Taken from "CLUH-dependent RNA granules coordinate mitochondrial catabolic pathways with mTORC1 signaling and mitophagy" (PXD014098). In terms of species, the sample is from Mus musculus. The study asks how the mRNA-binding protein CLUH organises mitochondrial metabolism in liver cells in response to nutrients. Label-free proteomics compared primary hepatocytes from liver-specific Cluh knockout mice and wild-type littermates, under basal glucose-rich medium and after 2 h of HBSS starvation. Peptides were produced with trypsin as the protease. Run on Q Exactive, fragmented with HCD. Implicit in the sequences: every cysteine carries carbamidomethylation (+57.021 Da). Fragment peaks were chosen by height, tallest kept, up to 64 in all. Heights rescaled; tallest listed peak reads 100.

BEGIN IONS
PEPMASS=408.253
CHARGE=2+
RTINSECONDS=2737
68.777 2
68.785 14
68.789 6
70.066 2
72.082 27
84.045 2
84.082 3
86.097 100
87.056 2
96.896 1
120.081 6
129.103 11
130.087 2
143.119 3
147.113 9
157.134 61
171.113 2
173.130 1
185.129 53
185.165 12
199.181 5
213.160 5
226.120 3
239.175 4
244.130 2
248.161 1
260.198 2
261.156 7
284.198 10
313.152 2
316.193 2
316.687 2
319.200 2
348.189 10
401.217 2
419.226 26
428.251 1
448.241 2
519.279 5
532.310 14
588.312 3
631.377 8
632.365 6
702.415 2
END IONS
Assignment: LAVIASNK
Certainty: 99%
Molecular formula: C36H66N10O11; Theoretical neutral mass: 814.4913 Da; Matched intensity: 84%; Backbone bonds with an ion: 7 of 7; Protein match: Large ribosomal subunit protein uL13m (Mrpl13, Q9D1P0); Taxon: Mus musculus
Ions assigned:
86.097	imm L/I
157.134	a2
185.129	b2
72.082	imm V
419.226	y4
532.310	y5
185.165	int. VI-CO
129.103	y1-H2O
284.198	b3
348.189	y3
147.113	y1
631.377	y6
261.156	y2
213.160	int. VI
84.082	imm K-NH3
143.119	int. AV-CO
244.130	y2-NH3
171.113	int. AV
316.193	y6²⁺
87.056	imm N
702.415	y7
130.087	y1-NH3
401.217	y4-H2O